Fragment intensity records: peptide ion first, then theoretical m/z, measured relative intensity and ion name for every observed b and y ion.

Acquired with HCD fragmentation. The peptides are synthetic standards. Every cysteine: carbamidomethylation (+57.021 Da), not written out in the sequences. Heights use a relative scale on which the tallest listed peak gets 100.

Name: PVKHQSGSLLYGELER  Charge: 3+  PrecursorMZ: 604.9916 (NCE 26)
(175.1190, 4) <y1>
(197.1284, 4) <b2>
(304.1616, 3) <y2>
(339.1901, 3) <b6^2>
(383.6901, 19) <y6^2>
(411.2169, 8) <b8^2>
(417.2456, 7) <y3>
(440.2322, 4) <y7^2>
(467.7589, 53) <b9^2>
(524.3009, 80) <b10^2>
(546.2882, 9) <y4>
(603.3097, 79) <y5>
(605.8326, 39) <b11^2>
(634.3433, 6) <b12^2>
(677.3729, 1) <b6>
(698.8646, 5) <b13^2>
(734.3944, 1) <b7>
(744.8757, 4) <y13^2>
(766.3730, 100) <y6>
(808.9232, 8) <y14^2>
(819.9279, 3) <b15^2>
(821.4265, 4) <b8>
(858.4574, 4) <y15^2>
(879.4570, 30) <y7>
(934.5105, 16) <b9>
(992.5411, 3) <y8>
(1047.5946, 13) <b10>
(1079.5731, 3) <y9>
(1136.5946, 1) <y10>
(1223.6266, 2) <y11>

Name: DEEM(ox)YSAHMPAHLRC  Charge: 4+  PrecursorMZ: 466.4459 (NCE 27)
(179.0485, 56) <y1>
(245.0768, 33) <b2>
(293.1499, 21) <y4^2>
(328.6685, 3) <y5^2>
(335.1496, 22) <y2>
(341.1655, 10) <y8^3>
(364.8445, 7) <y9^3>
(374.1194, 5) <b3>
(377.1949, 48) <y6^2>
(393.8552, 24) <y10^3>
(442.7151, 29) <y7^2>
(448.2337, 58) <y3>
(497.2214, 11) <y12^3>
(511.2446, 36) <y8^2>
(546.7631, 22) <y9^2>
(585.2926, 26) <y4>
(590.2791, 42) <y10^2>
(656.3297, 15) <y5>
(671.8108, 45) <y11^2>
(745.3285, 5) <y12^2>
(753.3824, 100) <y6>
(884.4229, 13) <y7>

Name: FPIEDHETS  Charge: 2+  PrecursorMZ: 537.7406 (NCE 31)
(106.0499, 4) <y1>
(207.0975, 24) <y2>
(245.1284, 20) <b2>
(370.1741, 7) <b6^2>
(434.6954, 23) <b7^2>
(464.2064, 100) <y8^2>
(485.2193, 13) <b8^2>
(588.2260, 11) <y5>
(717.2686, 31) <y6>
(739.3409, 16) <b6>
(830.3527, 48) <y7>
(868.3835, 14) <b7>
(927.4054, 30) <y8>

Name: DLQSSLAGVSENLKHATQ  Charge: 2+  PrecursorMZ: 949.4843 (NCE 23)
(825.9259, 40) <b16^2>
(876.4498, 60) <b17^2>
(940.4847, 100) <y8>
(1027.5167, 40) <y9>
(1183.6066, 40) <y11>
(1254.6437, 20) <y12>

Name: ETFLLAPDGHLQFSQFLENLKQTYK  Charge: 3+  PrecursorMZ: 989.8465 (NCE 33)
(147.1128, 19) <y1>
(231.0975, 43) <b2>
(310.1761, 10) <y2>
(378.1660, 100) <b3>
(411.2238, 45) <y3>
(491.2500, 48) <b4>
(539.2824, 47) <y4>
(604.3341, 12) <b5>
(667.3774, 47) <y5>
(780.4614, 19) <y6>
(823.4329, 9) <y13^2>
(894.5043, 34) <y7>
(1023.5469, 38) <y8>
(1041.0443, 24) <y17^2>
(1136.6310, 26) <y9>
(1147.0842, 95) <y19^2>
(1182.6028, 59) <y20^2>
(1194.6154, 9) <b11>
(1239.1448, 24) <y21^2>
(1283.6995, 31) <y10>
(1498.7900, 38) <y12>
(1645.8584, 21) <y13>

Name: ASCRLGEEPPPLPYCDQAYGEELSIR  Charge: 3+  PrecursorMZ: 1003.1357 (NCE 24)
(175.1190, 5) <y1>
(288.2030, 2) <y2>
(375.2350, 10) <y3>
(452.2031, 2) <b8^2>
(475.2082, 3) <b4>
(488.3191, 6) <y4>
(500.7295, 22) <b9^2>
(549.2559, 37) <b10^2>
(583.2960, 2) <y10^2>
(588.2922, 4) <b5>
(597.7822, 27) <b11^2>
(617.3617, 7) <y5>
(645.3137, 4) <b6>
(654.3243, 21) <b12^2>
(702.8506, 4) <b13^2>
(720.8248, 3) <y12^2>
(746.4043, 5) <y6>
(774.3563, 11) <b7>
(784.3823, 4) <b14^2>
(803.4258, 31) <y7>
(850.8829, 100) <y14^2>
(864.3976, 3) <b15^2>
(903.3989, 70) <b8>
(955.9513, 3) <y16^2>
(966.4891, 32) <y8>
(985.9404, 7) <b17^2>
(1000.4517, 14) <b9>
(1004.4777, 20) <y17^2>
(1021.4589, 17) <b18^2>
(1037.5262, 18) <y9>
(1053.0040, 60) <y18^2>
(1097.5044, 2) <b10>
(1102.9906, 6) <b19^2>
(1117.5254, 2) <y19^2>
(1131.5013, 2) <b20^2>
(1165.5848, 8) <y10>
(1196.0226, 1) <b21^2>
(1280.6117, 12) <y11>
(1307.6412, 63) <b12>
(1440.6423, 9) <y12>
(1567.7573, 4) <b14>
(1603.7057, 3) <y13>
(1700.7584, 26) <y14>
(1813.8425, 2) <y15>
(1910.8953, 1) <y16>